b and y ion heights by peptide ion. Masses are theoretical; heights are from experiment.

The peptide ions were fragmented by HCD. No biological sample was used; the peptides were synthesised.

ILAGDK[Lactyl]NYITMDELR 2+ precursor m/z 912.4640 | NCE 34
175.119	36	y1
227.175	67	b2
288.203	35	y2
298.213	4	b3
355.234	7	b4
417.246	43	y3
470.261	4	b5
532.273	18	y4
663.313	25	y5
764.361	100	y6
877.445	91	y7
947.483	4	b8
1040.508	60	y8
1154.551	77	y9
1292.656	7	b11
1354.667	30	y10
1469.694	17	y11
1526.716	42	y12
1597.753	45	y13
1710.837	3	y14

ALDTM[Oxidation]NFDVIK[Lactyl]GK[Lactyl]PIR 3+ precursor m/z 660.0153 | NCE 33
175.119	38	y1
185.128	9	b2
288.203	6	y2
300.155	5	b3
385.256	27	y3
421.758	11	y6++
478.300	3	y7++
548.238	4	b5
585.372	9	y4
642.393	100	y5
789.421	4	y12++
842.509	60	y6
924.377	12	b8
955.594	18	y7
1023.445	6	b9
1054.662	3	y8
1169.689	5	y9

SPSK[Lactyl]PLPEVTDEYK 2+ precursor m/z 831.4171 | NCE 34
147.113	7	y1
185.092	17	b2
272.124	8	b3
310.176	9	y2
439.219	4	y3
472.240	20	b4
490.732	4	y8++
547.274	1	y9++
554.246	6	y4
569.293	3	b5
655.293	14	y5
682.377	6	b6
695.859	3	y11++
754.362	9	y6
787.901	2	y13++
883.404	2	y7
908.472	1	b8
980.457	69	y8
1093.541	10	y9
1190.594	100	y10
1390.710	4	y11
1477.742	5	y12

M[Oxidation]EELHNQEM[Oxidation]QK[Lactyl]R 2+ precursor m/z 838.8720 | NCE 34
175.119	41	y1
277.085	97	b2
375.235	25	y2
406.128	100	b3
519.212	24	b4
579.770	71	y8++
636.312	18	y9++
656.271	44	b5
907.430	53	y6
1021.473	99	y7
1158.532	69	y8

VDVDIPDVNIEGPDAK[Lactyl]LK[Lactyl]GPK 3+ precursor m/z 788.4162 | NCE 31
147.113	66	y1
215.103	72	b2
244.166	4	y2
301.187	61	y3
314.171	29	b3
429.198	63	b4
443.274	8	y7++
501.303	19	y4
542.282	22	b5
549.314	100	y9++
577.824	31	y10++
614.387	43	y5
642.346	16	y11++
853.430	2	b8
875.431	6	b16++
885.540	16	y7
911.483	64	y16++
967.473	25	b9
1000.567	12	y8
1025.539	7	y18++
1080.557	10	b10
1097.620	51	y9
1154.642	59	y10
1283.684	34	y11
1396.768	2	y12
1549.738	5	b15
1749.854	7	b16

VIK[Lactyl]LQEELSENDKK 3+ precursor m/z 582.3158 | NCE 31
147.113	100	y1
213.160	40	b2
275.208	49	y2
317.164	8	y5++
327.713	4	b5++
360.680	14	y6++
390.235	19	y3
413.276	75	b3
417.222	33	y7++
456.755	5	b7++
504.278	71	y4
513.297	4	b8++
526.360	26	b4
546.264	6	y9++
556.814	6	b9++
610.294	11	y10++
633.320	31	y5
654.419	9	b5
666.836	52	y11++
720.352	69	y6
766.894	46	y12++
783.461	1	b6
823.436	23	y13++
833.436	52	y7
912.504	14	b7
962.479	34	y8
1025.588	7	b8
1091.521	37	y9
1219.580	26	y10
1332.664	16	y11

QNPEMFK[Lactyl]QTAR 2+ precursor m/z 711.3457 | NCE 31
175.119	100	y1
243.109	51	b2
246.156	15	y2
340.162	14	b3
347.204	12	y3
475.262	27	y4
600.245	6	b5
675.378	20	y5
822.447	42	y6
953.487	29	y7
1082.530	7	y8
1179.583	42	y9

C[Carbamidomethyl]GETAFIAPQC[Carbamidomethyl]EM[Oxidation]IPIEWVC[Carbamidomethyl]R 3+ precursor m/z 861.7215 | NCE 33
175.119	39	y1
347.102	7	b3
867.394	8	y13++
1183.552	100	y19++

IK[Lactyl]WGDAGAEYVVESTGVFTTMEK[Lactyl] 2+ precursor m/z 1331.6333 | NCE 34
314.207	100	b2
479.217	15	y3
500.287	23	b3
828.381	30	y6
984.471	14	y8
1172.550	21	y10
1301.593	25	y11
1400.661	25	y12
1499.730	15	y13
1791.836	13	y15

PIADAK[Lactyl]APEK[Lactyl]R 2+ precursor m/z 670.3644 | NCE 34
175.119	33	y1
211.144	25	b2
282.181	5	b3
375.235	8	y2
397.208	7	b4
468.245	3	b5
504.278	100	y3
601.330	13	y4
668.361	7	b6
672.367	10	y5
872.484	5	y6
943.521	7	y7
965.494	2	b9
1058.548	3	y8
1129.585	11	y9

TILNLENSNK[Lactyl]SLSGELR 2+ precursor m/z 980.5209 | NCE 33
175.119	42	y1
215.139	81	b2
288.203	36	y2
328.223	19	b3
417.246	4	y3
442.266	29	b4
474.267	29	y4
555.350	14	b5
561.299	63	y5
674.383	21	y6
703.350	3	y12++
761.415	77	y7
873.455	44	y15++
961.531	28	y8
1075.574	41	y9
1162.606	60	y10
1199.627	3	b10
1276.649	96	y11
1405.692	100	y12
1518.776	46	y13
1632.819	34	y14
1745.903	17	y15

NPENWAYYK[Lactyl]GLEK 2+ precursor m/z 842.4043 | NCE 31
147.113	36	y1
212.103	78	b2
276.155	34	y2
341.146	85	b3
389.239	19	y3
446.261	56	y4
455.188	30	b4
486.755	3	y7++
641.268	8	b5
646.377	68	y5
712.305	10	b6
785.383	9	y12++
809.440	80	y6
875.368	4	b7
972.504	68	y7
1038.432	3	b8
1043.541	100	y8
1229.620	42	y9
1343.663	37	y10
1408.653	1	b11
1472.706	10	y11
1537.696	1	b12
1569.758	1	y12

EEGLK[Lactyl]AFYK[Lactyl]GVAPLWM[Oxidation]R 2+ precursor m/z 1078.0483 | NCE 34
175.119	56	y1
259.092	14	b2
316.114	37	b3
322.154	10	y2
429.198	18	b4
508.234	20	y3
629.314	9	b5
700.351	13	b6
718.370	100	y5
719.367	28	b12++
789.408	58	y6
888.476	24	y7
945.497	94	y8
1145.614	52	y9
1210.599	7	b9
1308.677	50	y10
1455.745	45	y11
1526.782	40	y12